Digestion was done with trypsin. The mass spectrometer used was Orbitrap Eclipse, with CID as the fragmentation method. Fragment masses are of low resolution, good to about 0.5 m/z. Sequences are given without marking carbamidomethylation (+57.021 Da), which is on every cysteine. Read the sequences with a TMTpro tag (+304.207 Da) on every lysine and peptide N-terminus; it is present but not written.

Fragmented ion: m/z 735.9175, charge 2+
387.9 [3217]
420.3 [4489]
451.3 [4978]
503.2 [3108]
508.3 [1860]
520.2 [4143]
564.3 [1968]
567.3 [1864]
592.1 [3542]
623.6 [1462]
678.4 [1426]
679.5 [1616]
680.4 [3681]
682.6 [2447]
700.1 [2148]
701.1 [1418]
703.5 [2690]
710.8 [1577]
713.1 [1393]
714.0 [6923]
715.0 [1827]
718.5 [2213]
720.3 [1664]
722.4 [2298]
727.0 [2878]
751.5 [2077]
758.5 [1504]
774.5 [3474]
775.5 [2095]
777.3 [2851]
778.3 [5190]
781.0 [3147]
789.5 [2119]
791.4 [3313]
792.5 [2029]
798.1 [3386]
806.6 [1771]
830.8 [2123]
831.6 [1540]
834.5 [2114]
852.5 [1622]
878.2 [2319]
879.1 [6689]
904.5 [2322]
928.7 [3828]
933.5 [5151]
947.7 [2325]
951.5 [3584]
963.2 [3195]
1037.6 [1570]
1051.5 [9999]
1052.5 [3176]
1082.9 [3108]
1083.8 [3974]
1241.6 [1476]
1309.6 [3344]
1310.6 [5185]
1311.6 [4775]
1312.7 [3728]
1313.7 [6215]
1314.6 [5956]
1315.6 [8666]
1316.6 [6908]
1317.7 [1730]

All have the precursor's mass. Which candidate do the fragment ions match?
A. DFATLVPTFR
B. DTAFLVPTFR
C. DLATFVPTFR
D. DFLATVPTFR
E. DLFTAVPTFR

D.

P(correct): 0.99
Fragment assignments: 1051.5 (y_9), 933.5 (b_6-H2O), 420.3 (b_1), 520.2 (y_4), 680.4 (b_3), 951.5 (b_6), 791.4 (y_7), 1052.5 (y_9 13C), 727.0 (parent-H2O++), 904.5 (y_8), 834.5 (b_5-H2O), 751.5 (b_4), 792.5 (y_7 13C), 567.3 (b_2), 720.3 (y_6), 852.5 (b_5)